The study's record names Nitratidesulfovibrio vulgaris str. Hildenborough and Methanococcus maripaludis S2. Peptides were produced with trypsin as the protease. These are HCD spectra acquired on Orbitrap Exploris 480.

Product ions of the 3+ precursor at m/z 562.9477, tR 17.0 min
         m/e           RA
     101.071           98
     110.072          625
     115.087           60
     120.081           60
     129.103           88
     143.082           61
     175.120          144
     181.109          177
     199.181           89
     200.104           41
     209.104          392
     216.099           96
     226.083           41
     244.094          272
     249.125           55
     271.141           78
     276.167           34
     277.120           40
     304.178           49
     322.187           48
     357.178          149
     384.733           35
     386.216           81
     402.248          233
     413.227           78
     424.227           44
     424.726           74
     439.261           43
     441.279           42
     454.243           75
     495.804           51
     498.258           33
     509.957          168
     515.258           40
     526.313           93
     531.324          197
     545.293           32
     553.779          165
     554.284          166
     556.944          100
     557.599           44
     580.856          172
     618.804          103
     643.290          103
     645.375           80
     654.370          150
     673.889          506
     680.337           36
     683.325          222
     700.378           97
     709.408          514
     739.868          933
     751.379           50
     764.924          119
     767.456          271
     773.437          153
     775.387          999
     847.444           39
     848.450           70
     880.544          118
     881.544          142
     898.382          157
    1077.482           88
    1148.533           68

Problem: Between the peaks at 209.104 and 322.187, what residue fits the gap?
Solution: The match is leucine or isoleucine (L/I): gap 113.083, residue mass 113.084.

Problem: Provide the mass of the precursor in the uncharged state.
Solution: 1685.821 Da, calculated as (m/z − 1.00728) × 3.

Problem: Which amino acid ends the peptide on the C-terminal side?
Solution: Arginine [R].

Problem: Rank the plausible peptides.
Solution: HAIEEAERAYDLNR [very high]

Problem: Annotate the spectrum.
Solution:
* 110.072 = immonium H
* 175.120 = y(1)
* 181.109 = a(2)
* 209.104 = b(2)
* 304.178 = b(3)-H2O
* 322.187 = b(3)
* 402.248 = y(3)
* 454.243 = y(7)²⁺
* 554.284 = y(9)²⁺
* 556.944 = p-H2O³⁺
* 618.804 = y(10)²⁺
* 680.337 = y(5)
* 683.325 = y(11)²⁺
* 739.868 = y(12)²⁺
* 751.379 = y(6)
* 775.387 = y(13)²⁺
Likely co-fragmented peptide: NEILQIHTR (2+, m/z 562.32): b(2) 244.094, y(2) 276.167, b(3) 357.178, y(3) 413.227, y(4) 526.313, y(5) 654.370, y(6) 767.456, y(7) 880.544